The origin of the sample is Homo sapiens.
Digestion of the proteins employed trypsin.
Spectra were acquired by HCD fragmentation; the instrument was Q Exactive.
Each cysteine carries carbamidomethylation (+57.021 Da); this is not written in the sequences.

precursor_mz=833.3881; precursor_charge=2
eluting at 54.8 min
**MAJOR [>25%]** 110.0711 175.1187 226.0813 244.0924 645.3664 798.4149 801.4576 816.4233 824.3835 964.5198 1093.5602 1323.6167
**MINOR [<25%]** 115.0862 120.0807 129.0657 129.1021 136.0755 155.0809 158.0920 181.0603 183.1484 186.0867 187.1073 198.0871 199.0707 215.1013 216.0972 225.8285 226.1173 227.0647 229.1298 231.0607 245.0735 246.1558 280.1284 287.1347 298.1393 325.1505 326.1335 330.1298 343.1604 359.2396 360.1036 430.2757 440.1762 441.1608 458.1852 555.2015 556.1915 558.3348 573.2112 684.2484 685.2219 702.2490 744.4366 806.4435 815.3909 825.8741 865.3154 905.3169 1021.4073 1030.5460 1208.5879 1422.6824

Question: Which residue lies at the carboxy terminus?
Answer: Arginine [R].

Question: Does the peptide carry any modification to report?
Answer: No, there is none to report.

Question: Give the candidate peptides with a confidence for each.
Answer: QDVDDEYGVSQALAR
Match confidence: 99%
Alternatives: none

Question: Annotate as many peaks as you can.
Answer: 136.0755 (Imm-Y) | 158.0920 (y1-NH3) | 175.1187 (y1) | 187.1073 (internal VS) | 215.1013 (internal DV) | 216.0972 (a2) | 226.0813 (b2-H2O) | 227.0647 (b2-NH3) | 229.1298 (y2-NH3) | 231.0607 (internal DD) | 244.0924 (b2) | 246.1558 (y2) | 287.1347 (internal SQA) | 325.1505 (b3-H2O) | 326.1335 (b3-NH3) | 330.1298 (internal DVD) | 343.1604 (b3) | 359.2396 (y3) | 360.1036 (internal DDE) | 430.2757 (y4) | 440.1762 (b4-H2O) | 441.1608 (b4-NH3) | 458.1852 (b4) | 555.2015 (b5-H2O) | 556.1915 (b5-NH3) | 558.3348 (y5) | 573.2112 (b5) | 645.3664 (y6) | 684.2484 (b6-H2O) | 702.2490 (b6) | 744.4366 (y7) | 801.4576 (y8) | 824.3835 (precursor-H2O 2+) | 865.3154 (b7) | 905.3169 (b8-NH3) | 964.5198 (y9) | 1021.4073 (b9) | 1093.5602 (y10) | 1208.5879 (y11) | 1323.6167 (y12) | 1422.6824 (y13)

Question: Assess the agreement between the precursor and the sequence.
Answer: That is an error of -1.5 ppm, since the calculated m/z is 833.3894.